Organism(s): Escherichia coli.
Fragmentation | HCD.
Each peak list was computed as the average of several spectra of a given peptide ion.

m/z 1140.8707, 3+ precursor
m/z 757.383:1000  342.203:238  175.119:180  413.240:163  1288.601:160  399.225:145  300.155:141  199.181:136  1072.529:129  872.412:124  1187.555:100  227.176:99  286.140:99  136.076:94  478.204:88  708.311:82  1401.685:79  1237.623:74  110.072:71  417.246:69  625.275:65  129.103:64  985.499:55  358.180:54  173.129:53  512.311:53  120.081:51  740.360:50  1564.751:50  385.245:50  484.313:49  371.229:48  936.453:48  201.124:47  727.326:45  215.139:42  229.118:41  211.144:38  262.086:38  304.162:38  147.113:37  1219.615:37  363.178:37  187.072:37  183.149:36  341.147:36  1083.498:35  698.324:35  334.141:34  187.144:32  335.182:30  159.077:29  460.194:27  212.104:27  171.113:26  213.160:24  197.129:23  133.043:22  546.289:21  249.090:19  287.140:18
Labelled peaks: y1 at 175.119, y2 at 304.162, y3 at 417.246, y4 at 546.289, b2 at 227.176, b3 at 342.203, b4 at 413.240, b5 at 512.311, b12 at 1237.623, y6-H2O at 740.360, y18-H2O++ at 1083.498, b12-H2O at 1219.615, a2 at 199.181, a4 at 385.245, a5 at 484.313, internal DAV at 286.140, internal LDA at 300.155, internal PLM(ox) at 358.180, internal PAGH at 363.178, internal LDAV at 399.225, internal PAGHD at 478.204, internal PAGHDF at 625.275, imm H at 110.072, imm F at 120.081, imm C(cam) at 133.043, imm Y at 136.076, internal DAV 13C at 287.140
Possible sequences:
- ILDAVPAGHDFTPLM(ox)TC(cam)YLTDSLDPN(deam)ELER - very likely, 90%
Modifications: oxidation on M15, carbamidomethylation on C17 and deamidation on N26
Formula: C149H230N36O52S2
Explained intensity: 45%
Protein: Dihydroorotase (pyrC, P05020)
Location: 63-92
Species: Escherichia coli